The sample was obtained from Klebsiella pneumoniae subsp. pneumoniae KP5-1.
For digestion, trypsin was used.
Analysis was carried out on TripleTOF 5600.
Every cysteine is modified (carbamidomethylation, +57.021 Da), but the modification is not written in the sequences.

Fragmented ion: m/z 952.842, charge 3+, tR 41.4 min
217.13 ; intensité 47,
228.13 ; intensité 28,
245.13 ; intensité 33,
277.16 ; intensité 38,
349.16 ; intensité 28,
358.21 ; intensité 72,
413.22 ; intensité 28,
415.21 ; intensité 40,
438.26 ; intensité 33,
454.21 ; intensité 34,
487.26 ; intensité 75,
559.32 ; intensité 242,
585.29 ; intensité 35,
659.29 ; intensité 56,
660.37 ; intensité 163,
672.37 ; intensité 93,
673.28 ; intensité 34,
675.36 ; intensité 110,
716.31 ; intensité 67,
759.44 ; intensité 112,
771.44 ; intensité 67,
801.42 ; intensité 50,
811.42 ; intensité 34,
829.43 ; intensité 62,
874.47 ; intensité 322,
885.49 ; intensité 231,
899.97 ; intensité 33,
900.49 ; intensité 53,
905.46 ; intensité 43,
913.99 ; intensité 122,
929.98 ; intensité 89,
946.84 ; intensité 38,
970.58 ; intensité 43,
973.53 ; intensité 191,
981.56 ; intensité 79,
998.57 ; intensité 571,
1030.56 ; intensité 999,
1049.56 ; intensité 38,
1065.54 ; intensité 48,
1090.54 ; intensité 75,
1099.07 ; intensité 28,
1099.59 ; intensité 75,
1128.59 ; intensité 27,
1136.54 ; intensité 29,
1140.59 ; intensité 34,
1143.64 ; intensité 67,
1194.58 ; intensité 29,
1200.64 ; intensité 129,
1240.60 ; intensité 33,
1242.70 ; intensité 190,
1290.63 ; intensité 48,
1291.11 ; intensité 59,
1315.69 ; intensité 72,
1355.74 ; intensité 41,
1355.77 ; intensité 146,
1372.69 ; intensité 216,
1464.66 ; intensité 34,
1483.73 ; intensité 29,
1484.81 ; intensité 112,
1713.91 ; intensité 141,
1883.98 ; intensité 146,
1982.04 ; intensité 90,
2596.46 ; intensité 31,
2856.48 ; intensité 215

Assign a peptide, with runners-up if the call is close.
1) LNVPHNPIIPFIEGDGIGVDVTPAMLK (99%)

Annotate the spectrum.
- int. PF-CO, 217.13
- b2, 228.13
- int. PF, 245.13
- int. PHN, 349.16
- int. IPF, 358.21
- int. PAML, 413.22
- y9++, 487.26
- y5, 559.32
- y6, 660.37
- int. PHNPII, 672.37
- b6, 675.36
- y7, 759.44
- b14++, 771.44
- y8, 874.47
- b8, 885.49
- b17-NH3++, 905.46
- b17++, 913.99
- y18++, 929.98
- precursor-H2O+++, 946.84
- a9, 970.58
- y9, 973.53
- b9-NH3, 981.56
- b9, 998.57
- y10, 1030.56
- b20++, 1049.56
- b21-NH3++, 1090.54
- b21++, 1099.07
- b22-H2O++, 1140.59
- y11, 1143.64
- y12, 1200.64
- b11, 1242.70
- b25-NH3++, 1290.63
- y13, 1315.69
- b26++, 1355.74
- b12, 1355.77
- y14, 1372.69
- y15-H2O, 1483.73
- b13, 1484.81
- b16, 1713.91
- b18, 1883.98
- precursor, 2856.48